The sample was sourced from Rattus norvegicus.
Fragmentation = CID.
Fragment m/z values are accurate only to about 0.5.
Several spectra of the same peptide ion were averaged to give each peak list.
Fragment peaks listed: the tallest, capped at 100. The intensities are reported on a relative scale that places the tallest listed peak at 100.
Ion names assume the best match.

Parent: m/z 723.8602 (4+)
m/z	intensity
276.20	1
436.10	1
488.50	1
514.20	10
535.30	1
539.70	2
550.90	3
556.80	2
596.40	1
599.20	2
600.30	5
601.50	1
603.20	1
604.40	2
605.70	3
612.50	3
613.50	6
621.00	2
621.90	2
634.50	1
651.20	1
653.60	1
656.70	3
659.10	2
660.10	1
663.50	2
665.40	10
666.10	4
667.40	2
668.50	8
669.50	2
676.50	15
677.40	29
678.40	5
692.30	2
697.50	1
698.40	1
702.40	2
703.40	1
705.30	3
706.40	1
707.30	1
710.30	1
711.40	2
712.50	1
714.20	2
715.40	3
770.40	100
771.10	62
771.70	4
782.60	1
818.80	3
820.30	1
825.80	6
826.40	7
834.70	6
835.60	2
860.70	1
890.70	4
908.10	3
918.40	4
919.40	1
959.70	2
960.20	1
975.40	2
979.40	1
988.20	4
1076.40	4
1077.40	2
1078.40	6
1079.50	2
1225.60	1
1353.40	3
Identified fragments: {"y14(2+)": 770.40, "b12(2+)": 677.40, "y12(2+)": 665.40, "y14(3+)": 514.20, "y15(2+)": 834.70, "b11(2+)": 613.50, "b10": 1078.40, "y18(2+)": 988.20, "b8": 918.40, "y16(2+)": 908.10, "b12": 1353.40, "b10(2+)": 539.70, "b10 isotope": 1079.50, "b8 isotope": 919.40}
Shortlist:
- KTEEDLCVGCFQPIPMDSSDLKPVLK - 0.90
Modifications: none
Formula: C126H206N30O41S3
Monoisotopic mass: 2891.4119 Da
Explained intensity: 47%
Bonds covered: 5 of 25